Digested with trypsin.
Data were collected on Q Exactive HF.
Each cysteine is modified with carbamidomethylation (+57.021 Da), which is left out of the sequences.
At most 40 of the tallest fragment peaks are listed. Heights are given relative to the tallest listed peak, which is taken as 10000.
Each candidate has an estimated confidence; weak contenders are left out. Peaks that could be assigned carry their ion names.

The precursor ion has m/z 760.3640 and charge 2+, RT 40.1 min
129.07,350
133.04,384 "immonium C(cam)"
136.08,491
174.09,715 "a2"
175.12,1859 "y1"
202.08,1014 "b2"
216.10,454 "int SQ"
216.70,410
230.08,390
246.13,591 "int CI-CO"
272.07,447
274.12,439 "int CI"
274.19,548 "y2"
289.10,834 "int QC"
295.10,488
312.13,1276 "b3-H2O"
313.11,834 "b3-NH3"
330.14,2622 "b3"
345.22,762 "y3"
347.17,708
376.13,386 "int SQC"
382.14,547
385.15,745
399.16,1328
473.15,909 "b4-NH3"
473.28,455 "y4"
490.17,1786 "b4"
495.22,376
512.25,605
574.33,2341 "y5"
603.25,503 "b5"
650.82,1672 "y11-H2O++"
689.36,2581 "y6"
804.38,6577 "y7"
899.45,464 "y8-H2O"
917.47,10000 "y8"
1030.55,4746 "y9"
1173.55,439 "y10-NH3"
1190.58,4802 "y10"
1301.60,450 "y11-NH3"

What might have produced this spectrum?
NSQCIIDDTQAVR (confidence 99%)

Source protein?
DUF7467 domain-containing protein (CAUS1442_LOCUS3012, A0A7R9WPN3), residues 20 to 32.

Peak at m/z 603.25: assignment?
The identity of the m/z 603.25 peak is b5: the first 5 residues (NSQCI), charge 1+.